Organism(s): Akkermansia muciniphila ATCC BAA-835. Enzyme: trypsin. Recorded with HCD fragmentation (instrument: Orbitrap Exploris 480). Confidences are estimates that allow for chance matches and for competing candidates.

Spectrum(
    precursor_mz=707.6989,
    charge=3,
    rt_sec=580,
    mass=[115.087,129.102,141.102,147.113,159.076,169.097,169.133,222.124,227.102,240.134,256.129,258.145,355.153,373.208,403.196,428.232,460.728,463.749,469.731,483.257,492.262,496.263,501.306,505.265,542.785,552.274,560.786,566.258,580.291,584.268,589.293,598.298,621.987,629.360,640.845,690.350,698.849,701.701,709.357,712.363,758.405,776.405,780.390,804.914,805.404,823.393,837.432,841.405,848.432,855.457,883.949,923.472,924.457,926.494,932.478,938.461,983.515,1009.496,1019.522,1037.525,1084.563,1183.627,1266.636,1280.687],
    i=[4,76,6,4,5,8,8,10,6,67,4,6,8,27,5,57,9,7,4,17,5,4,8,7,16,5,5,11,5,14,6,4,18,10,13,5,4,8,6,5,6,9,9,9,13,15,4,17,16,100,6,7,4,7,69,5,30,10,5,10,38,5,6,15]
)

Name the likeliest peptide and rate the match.
EKPASGPSSPVTGAPEQKPEK, probability 99%

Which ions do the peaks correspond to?
147.113 y1, 373.208 y3, 501.306 y4, 629.360 y5, 758.405 y6, 855.457 y7, 428.232 y7^2, 926.494 y8, 463.749 y8^2, 983.515 y9, 492.262 y9^2, 1084.563 y10, 542.785 y10^2, 1183.627 y11, 1280.687 y12, 640.845 y12^2, 776.405 y15^2, 804.914 y16^2, 848.432 y17^2, 883.949 y18^2, 932.478 y19^2, 621.987 y19^3, 258.145 b2, 841.405 b9, 938.461 b10, 469.731 b10^2, 1037.525 b11, 598.298 b13^2, 1266.636 b14, 923.472 b19^2, 129.102 y1-H2O, 483.257 y9-H2O^2, 240.134 b2-H2O, 169.097 b3-H2O^2, 552.274 b6-H2O, 823.393 b9-H2O, 460.728 b10-H2O^2, 1019.522 b11-H2O, 560.786 b12-H2O^2, 589.293 b13-H2O^2, 701.701 prec-H2O^3, 159.076 int AS, 227.102 int PE, 256.129 int PAS